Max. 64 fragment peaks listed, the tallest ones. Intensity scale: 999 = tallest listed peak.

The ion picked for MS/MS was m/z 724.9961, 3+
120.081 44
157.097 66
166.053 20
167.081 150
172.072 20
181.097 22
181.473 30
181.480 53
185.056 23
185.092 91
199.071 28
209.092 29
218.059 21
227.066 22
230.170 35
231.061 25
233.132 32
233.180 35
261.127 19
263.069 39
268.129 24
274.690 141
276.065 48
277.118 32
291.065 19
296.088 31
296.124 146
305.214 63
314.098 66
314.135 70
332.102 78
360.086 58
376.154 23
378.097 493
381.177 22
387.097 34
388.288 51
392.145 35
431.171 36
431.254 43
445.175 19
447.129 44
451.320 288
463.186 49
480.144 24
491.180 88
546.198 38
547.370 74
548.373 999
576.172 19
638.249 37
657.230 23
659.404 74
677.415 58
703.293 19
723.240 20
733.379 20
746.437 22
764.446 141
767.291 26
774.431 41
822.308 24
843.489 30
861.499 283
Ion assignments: 120.081: imm(F), 157.097: int(PS-CO), 167.081: int(PS-H2O), 172.072: int(GN), 185.092: int(PS), 218.059: int(C[Carbamidomethyl]G), 231.061: b2, 233.132: int(M[Oxidation]I-CO), 261.127: int(M[Oxidation]I), 263.069: int(DM[Oxidation]), 274.690: y2²⁺, 276.065: int(DC[Carbamidomethyl]), 277.118: int(FE), 296.124: int(PSE-H2O), 305.214: cleaved tag, 314.098: b3-CH4SO, 314.135: int(PSE), 332.102: int(C[Carbamidomethyl]GN), 360.086: b3-H2O, 376.154: int(DM[Oxidation]I), 378.097: b3, 392.145: int(FED), 431.171: int(C[Carbamidomethyl]GNV), 431.254: y5²⁺, 447.129: int(DC[Carbamidomethyl]GN), 451.320: y1, 463.186: a4, 491.180: b4, 548.373: y2, 638.249: b5, 659.404: y3-H2O, 677.415: y3, 703.293: b6-CH4SO, 746.437: y4-H2O, 764.446: y4, 767.291: b6, 843.489: y5-H2O, 861.499: y5
Proposed sequence: DDM[Oxidation]IFEDC[Carbamidomethyl]GNVPSEPK[TMTpro] (confident, 99%)
Modifications: oxidation on M3, carbamidomethylation on C8 and a TMTpro tag on K16; Elemental formula: C85[13C]7H142N20[15N]2O34S2; Calculated monoisotopic mass: 2171.9676 Da; Explained intensity: 84%; Bonds covered: 10 of 15; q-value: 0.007; Species: Mus musculus; Residues the ladder does not order: D7-V11

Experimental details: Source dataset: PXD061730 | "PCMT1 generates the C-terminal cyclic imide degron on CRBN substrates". Species in the dataset: Homo sapiens and Mus musculus. Sample conditions: run type: fraction series; material: hippocampus; tmt channels: wild type and Crbn knockout mice (4 each); fraction: 4. Enzyme: trypsin. The instrument in this experiment was Orbitrap Eclipse; ions were fragmented by HCD.